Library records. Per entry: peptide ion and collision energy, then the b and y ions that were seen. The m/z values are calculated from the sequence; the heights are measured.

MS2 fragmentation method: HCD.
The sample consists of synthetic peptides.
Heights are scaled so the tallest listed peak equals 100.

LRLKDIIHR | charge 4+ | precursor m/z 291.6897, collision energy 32
156.593 (rel. 13.0) [y(2)++] 175.119 (rel. 68.0) [y(1)] 213.135 (rel. 7.0) [y(3)++] 256.189 (rel. 2.0) [b(4)++] 269.677 (rel. 3.0) [y(4)++]
270.192 (rel. 37.0) [b(2)] 312.178 (rel. 100.0) [y(2)] 313.703 (rel. 26.0) [b(5)++] 327.190 (rel. 2.0) [y(5)++] 350.889 (rel. 1.0) [y(8)+++]
370.245 (rel. 3.0) [b(6)++] 383.277 (rel. 5.0) [b(3)] 391.238 (rel. 1.0) [y(6)++] 425.262 (rel. 67.0) [y(3)] 511.371 (rel. 12.0) [b(4)]
538.346 (rel. 13.0) [y(4)] 626.398 (rel. 39.0) [b(5)] 653.373 (rel. 15.0) [y(5)] 739.482 (rel. 2.0) [b(6)]

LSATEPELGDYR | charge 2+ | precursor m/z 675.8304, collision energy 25
201.123 (rel. 6.0) [b(2)] 272.160 (rel. 2.0) [b(3)] 338.182 (rel. 11.0) [y(2)] 373.208 (rel. 5.0) [b(4)] 425.209 (rel. 10.0) [y(7)++]
489.730 (rel. 2.0) [y(8)++] 502.251 (rel. 13.0) [b(5)] 510.231 (rel. 7.0) [y(4)] 540.254 (rel. 1.0) [y(9)++] 575.772 (rel. 4.0) [y(10)++]
619.288 (rel. 2.0) [y(11)++] 623.315 (rel. 4.0) [y(5)] 752.357 (rel. 2.0) [y(6)] 841.430 (rel. 1.0) [b(8)] 849.410 (rel. 100.0) [y(7)]
978.453 (rel. 16.0) [y(8)] 1013.479 (rel. 2.0) [b(10)] 1079.500 (rel. 15.0) [y(9)] 1150.537 (rel. 9.0) [y(10)] 1237.570 (rel. 4.0) [y(11)]

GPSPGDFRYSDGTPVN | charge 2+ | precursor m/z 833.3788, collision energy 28
133.061 (rel. 9.0) [y(1)] 155.081 (rel. 10.0) [b(2)] 232.129 (rel. 6.0) [y(2)] 242.114 (rel. 13.0) [b(3)] 329.182 (rel. 100.0) [y(3)]
339.166 (rel. 2.0) [b(4)] 430.230 (rel. 4.0) [y(4)] 487.251 (rel. 2.0) [y(5)] 511.215 (rel. 6.0) [b(6)] 590.257 (rel. 1.0) [b(11)++]
602.278 (rel. 1.0) [y(6)] 618.768 (rel. 2.0) [b(12)++] 658.283 (rel. 1.0) [b(7)] 669.291 (rel. 10.0) [b(13)++] 689.310 (rel. 2.0) [y(7)]
712.826 (rel. 30.0) [y(13)++] 717.818 (rel. 19.0) [b(14)++] 767.352 (rel. 26.0) [b(15)++] 804.868 (rel. 2.0) [y(15)++] 814.384 (rel. 3.0) [b(8)]
977.448 (rel. 2.0) [b(9)] 1008.474 (rel. 2.0) [y(9)] 1064.480 (rel. 4.0) [b(10)] 1155.543 (rel. 8.0) [y(10)] 1179.506 (rel. 13.0) [b(11)]
1236.528 (rel. 5.0) [b(12)] 1270.570 (rel. 2.0) [y(11)] 1327.591 (rel. 2.0) [y(12)] 1337.576 (rel. 65.0) [b(13)] 1424.644 (rel. 10.0) [y(13)]
1511.676 (rel. 5.0) [y(14)] 1533.697 (rel. 3.0) [b(15)]

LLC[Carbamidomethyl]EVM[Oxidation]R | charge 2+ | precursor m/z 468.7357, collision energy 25
175.119 (rel. 2.0) [y(1)] 227.175 (rel. 24.0) [b(2)] 322.154 (rel. 3.0) [y(2)] 355.652 (rel. 30.0) [y(5)++] 387.206 (rel. 5.0) [b(3)]
412.194 (rel. 16.0) [y(6)++] 421.223 (rel. 7.0) [y(3)] 550.265 (rel. 18.0) [y(4)] 710.296 (rel. 100.0) [y(5)] 823.380 (rel. 14.0) [y(6)]

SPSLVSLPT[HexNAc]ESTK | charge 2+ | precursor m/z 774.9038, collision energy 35
147.113 (rel. 8.0) [y(1)] 185.092 (rel. 100.0) [b(2)] 248.160 (rel. 11.0) [y(2)] 272.124 (rel. 92.0) [b(3)] 335.193 (rel. 46.0) [y(3)]
385.208 (rel. 75.0) [b(4)] 464.235 (rel. 26.0) [y(4)] 484.277 (rel. 42.0) [b(5)] 571.309 (rel. 22.0) [b(6)] 684.393 (rel. 13.0) [b(7)]
865.415 (rel. 27.0) [y(6)] 978.499 (rel. 6.0) [y(7)] 1065.531 (rel. 19.0) [y(8)] 1164.599 (rel. 8.0) [y(9)]

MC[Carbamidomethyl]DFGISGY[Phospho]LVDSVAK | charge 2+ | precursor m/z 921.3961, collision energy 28
147.113 (rel. 2.0) [y(1)] 218.150 (rel. 10.0) [y(2)] 292.078 (rel. 18.0) [b(2)] 404.250 (rel. 15.0) [y(4)] 407.105 (rel. 36.0) [b(3)]
519.277 (rel. 11.0) [y(5)] 554.174 (rel. 8.0) [b(4)] 611.195 (rel. 12.0) [b(5)] 618.346 (rel. 6.0) [y(6)] 724.279 (rel. 9.0) [b(6)]
731.430 (rel. 7.0) [y(7)] 811.311 (rel. 3.0) [b(7)] 974.459 (rel. 3.0) [y(8)] 1031.481 (rel. 28.0) [y(9)] 1118.513 (rel. 100.0) [y(10)]
1231.597 (rel. 14.0) [y(11)] 1288.618 (rel. 42.0) [y(12)] 1435.687 (rel. 14.0) [y(13)] 1550.714 (rel. 19.0) [y(14)]